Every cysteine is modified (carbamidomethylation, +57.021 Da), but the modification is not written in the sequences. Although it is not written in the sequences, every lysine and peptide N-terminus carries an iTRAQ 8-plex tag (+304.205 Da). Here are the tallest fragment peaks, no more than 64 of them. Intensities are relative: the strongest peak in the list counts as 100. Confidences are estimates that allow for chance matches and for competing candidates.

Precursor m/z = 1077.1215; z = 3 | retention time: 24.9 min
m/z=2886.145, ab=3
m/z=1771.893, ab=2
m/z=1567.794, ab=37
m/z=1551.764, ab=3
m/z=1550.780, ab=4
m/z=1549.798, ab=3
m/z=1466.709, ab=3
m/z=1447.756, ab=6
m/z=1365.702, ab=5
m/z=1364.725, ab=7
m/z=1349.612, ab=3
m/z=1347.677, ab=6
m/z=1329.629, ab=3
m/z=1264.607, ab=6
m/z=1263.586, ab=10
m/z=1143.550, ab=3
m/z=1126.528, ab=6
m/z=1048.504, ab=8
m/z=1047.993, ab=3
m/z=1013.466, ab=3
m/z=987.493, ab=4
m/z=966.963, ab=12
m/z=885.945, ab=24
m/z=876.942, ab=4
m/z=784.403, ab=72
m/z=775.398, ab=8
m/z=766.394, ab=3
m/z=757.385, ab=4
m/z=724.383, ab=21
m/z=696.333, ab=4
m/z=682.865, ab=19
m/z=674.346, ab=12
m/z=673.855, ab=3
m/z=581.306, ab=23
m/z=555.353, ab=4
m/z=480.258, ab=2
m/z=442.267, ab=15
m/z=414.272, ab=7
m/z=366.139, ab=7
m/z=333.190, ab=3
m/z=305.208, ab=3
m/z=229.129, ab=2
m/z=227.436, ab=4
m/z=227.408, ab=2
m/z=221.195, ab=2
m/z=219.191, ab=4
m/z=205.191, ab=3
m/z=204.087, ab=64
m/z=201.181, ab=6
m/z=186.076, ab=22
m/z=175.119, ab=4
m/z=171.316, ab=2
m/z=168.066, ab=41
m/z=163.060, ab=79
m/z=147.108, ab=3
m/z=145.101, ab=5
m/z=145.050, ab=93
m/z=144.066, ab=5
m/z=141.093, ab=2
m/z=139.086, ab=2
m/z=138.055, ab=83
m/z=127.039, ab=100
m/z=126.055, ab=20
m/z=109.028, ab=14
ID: HLN(HexNAc2Hex9)DTFSAR
How sure: probable
Modified residues: an N-glycan of composition HexNAc2Hex9 on N3; Chemical formula: C122[13C]7H209N20[15N]O73; Precursor mass error: -2.0 ppm; Bond coverage: 7 of 8; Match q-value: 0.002; Order taken from the database: S7-A8
Matched peaks: oxonium HexNAc fragment at 138.055 | oxonium HexNAc fragment at 144.066 | oxonium HexNAc-2H2O at 168.066 | y1 at 175.119 | oxonium HexNAc-H2O at 186.076 | oxonium HexNAc at 204.087 | y2-17 at 229.129 | y3 at 333.190 | oxonium HexHexNAc at 366.139 | a1 at 414.272 | b1 at 442.267 | y4 at 480.258 | b2 at 555.353 | y5 at 581.306 | Y0(2+) at 682.865 | y6 at 696.333 | Y1(2+) at 784.403 | Y2(2+) at 885.945 | Y3(2+) at 966.963 | Y4(2+) at 1047.993 | Y0 at 1364.725 | Y1 at 1567.794

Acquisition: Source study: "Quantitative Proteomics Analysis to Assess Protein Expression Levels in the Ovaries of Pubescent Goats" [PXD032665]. Species sampled: Capra hircus. The study compares ovarian protein abundance between prepubertal and pubertal goats of an indigenous breed to find proteins linked to puberty onset. Left ovaries from three prepubertal and three pubertal goats were labelled with iTRAQ, pooled and analysed together by LC-MS/MS. Sample conditions: strain: Anhui white goat; material: ovary; itraq mix: prepubertal and pubertal ovaries. The sample was digested using trypsin. Measured on Q Exactive HF.